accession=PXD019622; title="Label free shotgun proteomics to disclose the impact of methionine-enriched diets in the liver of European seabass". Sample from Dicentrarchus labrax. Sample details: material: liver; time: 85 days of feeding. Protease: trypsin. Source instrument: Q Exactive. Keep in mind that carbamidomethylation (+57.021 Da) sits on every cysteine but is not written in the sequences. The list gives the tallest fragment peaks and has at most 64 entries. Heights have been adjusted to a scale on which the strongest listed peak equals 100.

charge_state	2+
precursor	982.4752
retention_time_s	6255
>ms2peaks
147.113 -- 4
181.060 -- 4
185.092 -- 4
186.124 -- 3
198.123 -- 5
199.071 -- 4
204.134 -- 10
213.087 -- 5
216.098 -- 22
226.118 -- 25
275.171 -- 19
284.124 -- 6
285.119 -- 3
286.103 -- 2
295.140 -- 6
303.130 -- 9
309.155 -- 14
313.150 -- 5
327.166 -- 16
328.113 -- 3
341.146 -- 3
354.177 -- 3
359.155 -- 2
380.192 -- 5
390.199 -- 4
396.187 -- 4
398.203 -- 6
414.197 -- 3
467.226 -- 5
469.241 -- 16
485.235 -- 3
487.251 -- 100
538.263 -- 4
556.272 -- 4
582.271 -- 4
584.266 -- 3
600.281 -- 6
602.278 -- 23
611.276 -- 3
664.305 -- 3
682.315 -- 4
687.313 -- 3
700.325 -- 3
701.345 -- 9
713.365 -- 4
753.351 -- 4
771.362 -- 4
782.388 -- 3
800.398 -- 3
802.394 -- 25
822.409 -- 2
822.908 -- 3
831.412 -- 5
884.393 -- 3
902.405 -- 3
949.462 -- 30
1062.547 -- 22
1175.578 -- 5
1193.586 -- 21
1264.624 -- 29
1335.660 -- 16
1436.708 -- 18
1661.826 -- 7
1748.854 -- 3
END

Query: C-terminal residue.
It is lysine (K).

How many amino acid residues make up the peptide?
It has 19 residues.

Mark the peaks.
147.11  y1
204.13  y2
275.17  y3
390.20  y4
487.25  y5
602.28  y6
701.35  y7
802.39  y8
949.46  y9
1062.55  y10
1193.59  y11
1264.62  y12
1335.66  y13
1436.71  y14
1661.83  y16
831.41  y16(2+)
1748.85  y17
216.10  b2
303.13  b3
700.33  b7
771.36  b8
902.41  b9
186.12  y2-18
469.24  y5-18
584.27  y6-18
1175.58  y11-18
822.41  y16-18(2+)
822.91  y16-17(2+)
199.07  b2-17
285.12  b3-18
286.10  b3-17
611.28  b6-18
682.32  b7-18
753.35  b8-18
884.39  b9-18
185.09  SP internal
198.12  PQ-28 internal
213.09  DP internal
226.12  PQ internal
284.12  PDA internal
295.14  QSP-18 internal
309.16  PQT-18 internal
313.15  QSP internal
327.17  PQT internal
328.11  DPD internal
341.15  PDAG internal
398.20  PQTA internal
414.20  SPQT internal
600.28  PQTAAM internal

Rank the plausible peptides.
{"SQSPQTAAMLFTVDPDAGK": 0.99}

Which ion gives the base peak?
Assignment for m/z 487.251: y5, i.e. the last 5 residues (PDAGK), charge 1+.

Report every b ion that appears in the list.
b2, b3, b7, b8 and b9.

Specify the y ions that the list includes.
y1, y2, y3, y4, y5, y6, y7, y8, y9, y10, y11, y12, y13, y14, y16 and y17.